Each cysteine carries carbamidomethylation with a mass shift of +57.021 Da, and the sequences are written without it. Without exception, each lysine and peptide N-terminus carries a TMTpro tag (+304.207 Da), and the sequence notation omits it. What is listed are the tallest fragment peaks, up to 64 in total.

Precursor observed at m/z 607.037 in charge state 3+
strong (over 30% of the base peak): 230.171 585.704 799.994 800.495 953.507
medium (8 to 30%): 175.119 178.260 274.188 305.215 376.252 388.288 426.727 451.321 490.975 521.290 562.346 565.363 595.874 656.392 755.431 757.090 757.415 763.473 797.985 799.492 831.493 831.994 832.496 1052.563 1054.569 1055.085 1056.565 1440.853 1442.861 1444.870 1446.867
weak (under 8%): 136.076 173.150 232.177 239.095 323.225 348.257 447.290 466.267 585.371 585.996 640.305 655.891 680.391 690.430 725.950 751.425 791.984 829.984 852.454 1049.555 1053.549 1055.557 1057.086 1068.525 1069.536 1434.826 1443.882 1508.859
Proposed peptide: AAM[+15.9949]LKDNK (0.90)
Matched intensity: 20% | Bonds covered: 5 of 7 | Observed mass: 1818.089 Da
Matched peaks: 451.321: y1 +K, 565.363: y2 +N, 680.391: y3 +D, 376.252: b1 +A, 447.290: b2 +A, 348.257: a1, 585.704: p-64(3+), 305.215: cleaved tag

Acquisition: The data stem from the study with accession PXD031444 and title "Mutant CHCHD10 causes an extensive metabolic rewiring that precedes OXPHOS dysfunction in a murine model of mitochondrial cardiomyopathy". Species of origin: Mus musculus. The study asks how mutant CHCHD10 drives metabolic rewiring and the mitochondrial integrated stress response in the heart before bioenergetic failure. Heart tissue from CHCHD10 knock-in mutant mice and wild-type controls was profiled by proteomics. Sample details: material: heart. The digesting enzyme was trypsin. Measured on Orbitrap Fusion Lumos (HCD).